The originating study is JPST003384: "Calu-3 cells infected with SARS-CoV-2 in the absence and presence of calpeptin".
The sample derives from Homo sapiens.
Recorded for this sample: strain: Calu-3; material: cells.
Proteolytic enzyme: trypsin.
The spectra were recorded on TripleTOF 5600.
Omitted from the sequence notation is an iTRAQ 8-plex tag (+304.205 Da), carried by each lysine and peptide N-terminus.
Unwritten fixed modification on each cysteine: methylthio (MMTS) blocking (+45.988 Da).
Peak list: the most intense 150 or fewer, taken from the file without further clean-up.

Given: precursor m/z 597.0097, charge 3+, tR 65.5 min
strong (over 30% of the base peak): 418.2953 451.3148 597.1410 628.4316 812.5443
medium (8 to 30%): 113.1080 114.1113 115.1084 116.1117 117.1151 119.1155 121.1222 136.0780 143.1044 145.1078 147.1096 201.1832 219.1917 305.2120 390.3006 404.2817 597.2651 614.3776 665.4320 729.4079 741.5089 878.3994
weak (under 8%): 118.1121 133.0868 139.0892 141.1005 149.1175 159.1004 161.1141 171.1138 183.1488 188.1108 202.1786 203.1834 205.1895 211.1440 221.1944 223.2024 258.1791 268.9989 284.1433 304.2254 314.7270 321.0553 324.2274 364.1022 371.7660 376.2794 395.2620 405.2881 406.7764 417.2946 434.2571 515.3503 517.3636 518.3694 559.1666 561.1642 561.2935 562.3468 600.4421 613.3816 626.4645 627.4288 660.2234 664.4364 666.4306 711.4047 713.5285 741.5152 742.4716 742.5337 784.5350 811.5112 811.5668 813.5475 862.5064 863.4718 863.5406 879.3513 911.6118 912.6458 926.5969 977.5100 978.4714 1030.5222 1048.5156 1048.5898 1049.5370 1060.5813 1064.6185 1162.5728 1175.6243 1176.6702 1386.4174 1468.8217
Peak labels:
ion	m/z
y1	451.31
y2	614.38
y3	729.41
y4	878.40
y6	1048.52
b1	418.30
b2	515.35
b3	628.43
b4	741.52
b5	812.54
b6	911.61
b8	1175.62
y3-H2O	711.40
a1	390.30
a3	600.44
internal AV	171.11
internal PL-CO	183.15
internal PL	211.14
internal PLL	324.23
internal PLLA	395.26
Imm-Y	136.08
cleaved tag	305.21
tag reporter	113.11
tag reporter	114.11
tag reporter	115.11
tag reporter	116.11
tag reporter	117.12
tag reporter	118.11
tag reporter	119.12
tag reporter	121.12
b5 13C	813.55
Call: LPLLAVCDYK - 0.99
Chemical formula: C68[13C]14H137N17[15N]2O20S2
Theoretical neutral mass: 1788.0139 Da
Explained intensity: 53%
Bond coverage: 9 of 9
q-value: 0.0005
From protein: Plectin (PLEC, Q15149)
Organism: Homo sapiens
Precursor neutral mass: 1788.007 Da